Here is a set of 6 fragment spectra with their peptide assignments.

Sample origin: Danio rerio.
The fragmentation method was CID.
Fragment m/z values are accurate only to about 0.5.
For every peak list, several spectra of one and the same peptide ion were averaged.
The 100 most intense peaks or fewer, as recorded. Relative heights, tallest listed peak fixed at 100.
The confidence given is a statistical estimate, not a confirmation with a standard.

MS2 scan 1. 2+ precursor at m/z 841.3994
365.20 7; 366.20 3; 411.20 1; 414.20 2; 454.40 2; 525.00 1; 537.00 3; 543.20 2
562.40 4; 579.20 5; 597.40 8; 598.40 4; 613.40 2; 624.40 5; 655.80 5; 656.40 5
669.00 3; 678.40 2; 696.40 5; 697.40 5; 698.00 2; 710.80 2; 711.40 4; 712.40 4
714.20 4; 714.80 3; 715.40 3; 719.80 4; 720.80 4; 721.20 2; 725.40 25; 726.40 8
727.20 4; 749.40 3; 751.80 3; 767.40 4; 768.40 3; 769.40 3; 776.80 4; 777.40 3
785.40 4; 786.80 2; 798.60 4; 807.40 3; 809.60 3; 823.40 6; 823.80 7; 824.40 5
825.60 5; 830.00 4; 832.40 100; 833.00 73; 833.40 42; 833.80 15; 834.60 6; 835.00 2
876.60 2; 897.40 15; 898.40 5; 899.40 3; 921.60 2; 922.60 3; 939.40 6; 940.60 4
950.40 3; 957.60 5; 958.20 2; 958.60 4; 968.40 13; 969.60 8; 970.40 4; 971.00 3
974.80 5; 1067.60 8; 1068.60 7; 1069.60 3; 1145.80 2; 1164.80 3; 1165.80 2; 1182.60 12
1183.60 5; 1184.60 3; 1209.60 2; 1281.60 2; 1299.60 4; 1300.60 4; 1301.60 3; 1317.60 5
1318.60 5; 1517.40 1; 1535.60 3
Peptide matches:
- ELEKDVAGDTSGDFAK - 99%
Explained intensity: 45%
Residues whose order the peaks leave open: E1-K4, G8-D9, S11-D13, F14-K16
Matched peaks:
* 832.40 = prec-H2O++
* 725.40 = y7
* 897.40 = y9
* 968.40 = y10
* 1182.60 = y12
* 726.40 = y7 iso1
* 1067.60 = y11
* 969.60 = y10 iso1
* 597.40 = b5-H2O
* 1068.60 = y11 iso1
* 365.20 = y3
* 939.40 = b9-H2O
* 823.40 = y8-NH3
* 624.40 = y6
* 696.40 = b6-H2O
* 898.40 = y9 iso1
* 957.60 = b9
* 1183.60 = y12 iso1
* 1317.60 = b13
* 1318.60 = b13 iso1
* 1299.60 = b13-H2O
* 767.40 = b7-H2O
* 785.40 = b7
* 950.40 = y10-H2O

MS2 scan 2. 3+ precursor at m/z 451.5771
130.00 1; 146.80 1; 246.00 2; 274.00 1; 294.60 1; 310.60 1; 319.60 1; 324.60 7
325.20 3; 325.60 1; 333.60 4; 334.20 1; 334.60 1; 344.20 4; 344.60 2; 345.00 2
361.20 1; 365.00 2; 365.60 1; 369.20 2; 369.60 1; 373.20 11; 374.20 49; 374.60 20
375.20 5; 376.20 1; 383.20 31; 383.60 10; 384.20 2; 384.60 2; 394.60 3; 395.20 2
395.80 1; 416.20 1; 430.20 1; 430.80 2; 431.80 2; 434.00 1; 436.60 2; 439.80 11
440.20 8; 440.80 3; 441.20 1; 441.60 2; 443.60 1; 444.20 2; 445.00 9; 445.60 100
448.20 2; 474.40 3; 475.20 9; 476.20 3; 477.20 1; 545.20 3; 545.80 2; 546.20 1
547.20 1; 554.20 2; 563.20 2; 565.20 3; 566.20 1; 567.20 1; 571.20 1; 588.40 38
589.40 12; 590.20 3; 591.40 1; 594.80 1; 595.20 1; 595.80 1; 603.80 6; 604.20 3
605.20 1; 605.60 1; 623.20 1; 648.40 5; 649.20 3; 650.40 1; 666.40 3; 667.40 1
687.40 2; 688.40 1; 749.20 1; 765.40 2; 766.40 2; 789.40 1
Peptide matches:
- HTAPSATVLNDVK - 99%
Explained intensity: 61%
Residues whose order the peaks leave open: H1-A6, N10-V12
Matched peaks:
* 445.60 = prec-H2O+++
* 374.20 = b8-H2O++
* 588.40 = y5
* 383.20 = b8++
* 589.40 = y5 iso1
* 439.80 = b9++
* 475.20 = y4
* 603.80 = b12++
* 648.40 = b7-H2O
* 666.40 = b7
* 565.20 = b6
* 687.40 = y6
* 688.40 = y6 iso1
* 667.40 = b7 iso1
* 566.20 = b6 iso1

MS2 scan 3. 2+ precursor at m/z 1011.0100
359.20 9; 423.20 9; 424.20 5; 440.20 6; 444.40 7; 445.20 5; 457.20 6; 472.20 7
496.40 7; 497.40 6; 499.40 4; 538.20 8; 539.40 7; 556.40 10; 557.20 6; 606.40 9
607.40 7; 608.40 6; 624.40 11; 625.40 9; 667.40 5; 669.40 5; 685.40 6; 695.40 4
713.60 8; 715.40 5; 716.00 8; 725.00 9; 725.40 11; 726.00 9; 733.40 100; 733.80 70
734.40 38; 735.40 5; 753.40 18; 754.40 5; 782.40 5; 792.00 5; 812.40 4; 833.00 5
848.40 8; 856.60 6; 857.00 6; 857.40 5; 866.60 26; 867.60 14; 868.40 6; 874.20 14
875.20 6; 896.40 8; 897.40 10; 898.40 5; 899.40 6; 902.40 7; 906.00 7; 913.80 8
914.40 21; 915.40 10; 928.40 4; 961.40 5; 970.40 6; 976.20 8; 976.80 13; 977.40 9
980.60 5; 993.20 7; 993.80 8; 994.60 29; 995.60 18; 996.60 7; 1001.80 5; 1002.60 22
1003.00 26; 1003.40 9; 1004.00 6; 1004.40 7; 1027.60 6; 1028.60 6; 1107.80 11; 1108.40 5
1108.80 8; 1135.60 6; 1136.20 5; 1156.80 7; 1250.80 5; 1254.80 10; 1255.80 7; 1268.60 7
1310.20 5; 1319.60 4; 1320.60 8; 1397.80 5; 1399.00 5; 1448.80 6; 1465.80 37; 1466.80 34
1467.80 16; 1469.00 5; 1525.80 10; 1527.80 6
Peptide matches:
- [Acetyl]-GLNNDPNFIKLEQWYK - 99%
Explained intensity: 42%
Residues whose order the peaks leave open: G1-D5, P6-N7, W14-K16
Matched peaks:
* 733.40 = y11++
* 1465.80 = y11
* 1466.80 = y11 iso1
* 994.60 = y7
* 866.60 = y6
* 914.40 = b8
* 995.60 = y7 iso1
* 753.40 = y5
* 867.60 = y6 iso1
* 624.40 = y4
* 1107.80 = y8
* 1525.80 = b13
* 1254.80 = y9
* 556.40 = b5
* 915.40 = b8 iso1
* 897.40 = b8-NH3
* 606.40 = y4-H2O
* 423.20 = b4-H2O
* 538.20 = b5-H2O
* 1255.80 = y9 iso1
* 496.40 = y3
* 1027.60 = b9
* 1448.80 = y11-NH3
* 898.40 = b8-NH3 iso1
* 1399.00 = b12 iso1
* 1397.80 = b12
* 1250.80 = b11-H2O
* 754.40 = y5 iso1

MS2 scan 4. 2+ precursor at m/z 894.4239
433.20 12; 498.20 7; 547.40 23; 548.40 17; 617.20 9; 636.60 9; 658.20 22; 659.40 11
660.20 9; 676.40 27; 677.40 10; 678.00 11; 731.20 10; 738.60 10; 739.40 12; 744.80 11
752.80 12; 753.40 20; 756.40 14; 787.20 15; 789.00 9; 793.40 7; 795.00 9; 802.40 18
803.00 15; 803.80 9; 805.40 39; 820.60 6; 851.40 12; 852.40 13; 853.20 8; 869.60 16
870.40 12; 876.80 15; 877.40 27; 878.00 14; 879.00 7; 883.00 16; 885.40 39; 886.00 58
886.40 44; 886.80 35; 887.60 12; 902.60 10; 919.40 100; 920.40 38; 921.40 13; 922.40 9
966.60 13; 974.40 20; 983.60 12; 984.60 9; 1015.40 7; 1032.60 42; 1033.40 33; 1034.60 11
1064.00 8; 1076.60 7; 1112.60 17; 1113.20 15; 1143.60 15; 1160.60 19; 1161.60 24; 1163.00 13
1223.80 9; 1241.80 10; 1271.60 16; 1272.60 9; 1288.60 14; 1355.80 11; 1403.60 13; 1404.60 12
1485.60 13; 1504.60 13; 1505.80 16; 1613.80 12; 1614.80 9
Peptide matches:
- IAVTDQQLNEENEER - 99%
Explained intensity: 53%
Residues whose order the peaks leave open: I1-A2
Matched peaks:
* 919.40 = y7
* 886.40 = prec-NH3++
* 1032.60 = y8
* 805.40 = y6
* 885.40 = prec-H2O++
* 920.40 = y7 iso1
* 1033.40 = y8 iso1
* 676.40 = y5
* 547.40 = y4
* 1160.60 = y9
* 802.40 = y13++
* 1112.60 = b10
* 1271.60 = y10-NH3
* 869.60 = b8
* 1143.60 = y9-NH3
* 756.40 = b7
* 1288.60 = y10
* 1504.60 = y12
* 966.60 = b9-NH3
* 1403.60 = y11
* 1613.80 = b14
* 983.60 = b9
* 1404.60 = y11 iso1
* 433.20 = y3
* 739.40 = b7-NH3
* 1355.80 = b12
* 1241.80 = b11
* 677.40 = y5 iso1
* 1614.80 = b14 iso1
* 1272.60 = y10-NH3 iso1
* 984.60 = b9 iso1
* 1015.40 = y8-NH3
* 793.40 = y13-H2O++

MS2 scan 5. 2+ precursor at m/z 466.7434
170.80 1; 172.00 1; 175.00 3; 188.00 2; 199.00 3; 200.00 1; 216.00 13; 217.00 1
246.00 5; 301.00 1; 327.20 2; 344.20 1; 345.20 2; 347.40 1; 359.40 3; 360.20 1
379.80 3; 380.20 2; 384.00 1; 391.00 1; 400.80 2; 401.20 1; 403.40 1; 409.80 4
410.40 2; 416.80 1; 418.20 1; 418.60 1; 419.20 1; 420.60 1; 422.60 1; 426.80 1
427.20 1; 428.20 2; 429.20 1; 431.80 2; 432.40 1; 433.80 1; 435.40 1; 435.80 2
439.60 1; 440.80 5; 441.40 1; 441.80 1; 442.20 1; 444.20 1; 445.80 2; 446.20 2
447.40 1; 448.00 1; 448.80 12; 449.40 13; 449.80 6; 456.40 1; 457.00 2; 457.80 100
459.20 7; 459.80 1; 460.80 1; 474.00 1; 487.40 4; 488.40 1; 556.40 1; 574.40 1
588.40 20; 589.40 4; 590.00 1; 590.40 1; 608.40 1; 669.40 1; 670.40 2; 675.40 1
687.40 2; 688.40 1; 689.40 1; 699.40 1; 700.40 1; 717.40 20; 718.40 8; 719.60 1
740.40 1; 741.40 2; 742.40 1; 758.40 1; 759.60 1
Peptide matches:
- NTETQLAR - 99%
Explained intensity: 61%
Residues whose order the peaks leave open: Q5-L6
Matched peaks:
* 457.80 = prec-H2O++
* 588.40 = y5
* 717.40 = y6
* 216.00 = b2
* 718.40 = y6 iso1
* 246.00 = y2
* 487.40 = y4
* 589.40 = y5 iso1
* 409.80 = y7++
* 199.00 = b2-NH3
* 175.00 = y1
* 400.80 = y7-H2O++
* 345.20 = b3
* 488.40 = y4 iso1

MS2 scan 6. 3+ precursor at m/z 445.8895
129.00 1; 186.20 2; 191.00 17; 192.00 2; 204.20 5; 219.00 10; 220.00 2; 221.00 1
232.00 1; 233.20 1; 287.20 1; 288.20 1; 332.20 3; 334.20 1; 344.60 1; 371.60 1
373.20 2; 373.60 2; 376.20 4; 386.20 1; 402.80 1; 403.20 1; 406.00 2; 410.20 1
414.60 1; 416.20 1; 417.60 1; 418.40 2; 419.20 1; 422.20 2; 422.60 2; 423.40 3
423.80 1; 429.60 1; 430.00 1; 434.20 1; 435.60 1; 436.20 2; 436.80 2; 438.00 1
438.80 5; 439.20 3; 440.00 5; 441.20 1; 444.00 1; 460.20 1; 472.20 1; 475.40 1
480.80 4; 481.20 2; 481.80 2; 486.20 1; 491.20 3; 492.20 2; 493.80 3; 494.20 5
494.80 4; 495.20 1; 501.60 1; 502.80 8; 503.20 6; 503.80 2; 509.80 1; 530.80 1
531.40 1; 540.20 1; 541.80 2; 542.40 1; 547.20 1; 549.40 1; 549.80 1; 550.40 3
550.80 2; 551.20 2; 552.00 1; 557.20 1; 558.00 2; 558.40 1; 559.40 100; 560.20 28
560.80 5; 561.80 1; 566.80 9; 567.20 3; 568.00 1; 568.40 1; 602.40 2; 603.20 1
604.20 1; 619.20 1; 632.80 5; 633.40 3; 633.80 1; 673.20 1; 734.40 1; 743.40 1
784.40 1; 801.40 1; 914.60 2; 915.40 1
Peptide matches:
- AFLQAADKDGDGK - 99%
Explained intensity: 54%
Residues whose order the peaks leave open: A5-K8, G10-D11, G12-K13
Matched peaks:
* 559.40 = y11++
* 191.00 = a2
* 219.00 = b2
* 566.80 = b11++
* 502.80 = y10++
* 438.80 = y9++
* 632.80 = y12++
* 204.20 = y2
* 376.20 = y4
* 480.80 = b9++
* 491.20 = y5
* 550.40 = y11-H2O++
* 493.80 = y10-H2O++
* 423.40 = b8++
* 332.20 = b3